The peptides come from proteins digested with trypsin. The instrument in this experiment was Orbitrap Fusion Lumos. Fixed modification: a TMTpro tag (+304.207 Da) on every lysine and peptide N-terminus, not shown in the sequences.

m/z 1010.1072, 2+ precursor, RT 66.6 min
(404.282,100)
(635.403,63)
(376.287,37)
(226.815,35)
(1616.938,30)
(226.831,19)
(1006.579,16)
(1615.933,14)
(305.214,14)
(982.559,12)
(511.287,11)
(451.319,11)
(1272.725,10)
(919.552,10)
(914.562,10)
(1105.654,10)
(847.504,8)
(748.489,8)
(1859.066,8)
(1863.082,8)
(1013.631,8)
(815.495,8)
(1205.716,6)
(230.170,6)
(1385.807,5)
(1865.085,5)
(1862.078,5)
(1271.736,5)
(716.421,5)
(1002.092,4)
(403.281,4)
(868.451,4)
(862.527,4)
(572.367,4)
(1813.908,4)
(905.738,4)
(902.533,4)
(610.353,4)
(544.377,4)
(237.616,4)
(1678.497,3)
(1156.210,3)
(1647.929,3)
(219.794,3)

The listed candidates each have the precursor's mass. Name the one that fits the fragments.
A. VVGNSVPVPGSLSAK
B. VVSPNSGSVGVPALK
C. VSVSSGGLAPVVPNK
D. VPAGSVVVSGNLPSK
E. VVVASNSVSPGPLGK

Candidate D. Matching b and y ions: 3 for A, 3 for B, 3 for C, 15 for D and 3 for E.

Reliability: 99%
Fragment matches: y1+ 451.319 | y3+ 635.403 | y4+ 748.489 | y5+ 862.527 | y6+ 919.552 | y7+ 1006.579 | y8+ 1105.654 | y14+ 1615.933 | b1+ 404.282 | b3+ 572.367 | b5+ 716.421 | b6+ 815.495 | b7+ 914.562 | b8+ 1013.631 | b11+ 1271.736 | y6-NH3+ 902.533 | a1+ 376.287 | a3+ 544.377 | internal-PAGSVV 511.287 | whole tag 305.214